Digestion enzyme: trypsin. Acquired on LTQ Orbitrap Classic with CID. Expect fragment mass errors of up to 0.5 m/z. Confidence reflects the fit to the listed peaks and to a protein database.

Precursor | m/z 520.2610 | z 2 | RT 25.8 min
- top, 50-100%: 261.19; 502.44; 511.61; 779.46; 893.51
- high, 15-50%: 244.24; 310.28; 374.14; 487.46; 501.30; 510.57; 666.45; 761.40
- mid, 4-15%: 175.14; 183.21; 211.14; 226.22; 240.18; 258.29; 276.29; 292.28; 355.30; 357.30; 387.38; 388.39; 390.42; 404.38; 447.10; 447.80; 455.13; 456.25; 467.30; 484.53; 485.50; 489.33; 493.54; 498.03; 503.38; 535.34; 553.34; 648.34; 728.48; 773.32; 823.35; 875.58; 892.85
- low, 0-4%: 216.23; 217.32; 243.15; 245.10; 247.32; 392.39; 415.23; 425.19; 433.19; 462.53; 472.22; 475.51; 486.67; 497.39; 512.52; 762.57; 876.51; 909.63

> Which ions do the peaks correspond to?
261.19,y2
374.14,y3
487.46,y4
425.19,b4
553.34,b5
666.45,b6
779.46,b7
893.51,b8
243.15,y2-H2O
244.24,y2-NH3
357.30,y3-NH3
535.34,b5-H2O
648.34,b6-H2O
761.40,b7-H2O
875.58,b8-H2O
310.28,a3
511.61,precursor-H2O²⁺

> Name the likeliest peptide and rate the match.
{"EHASQILNQ": "confident"}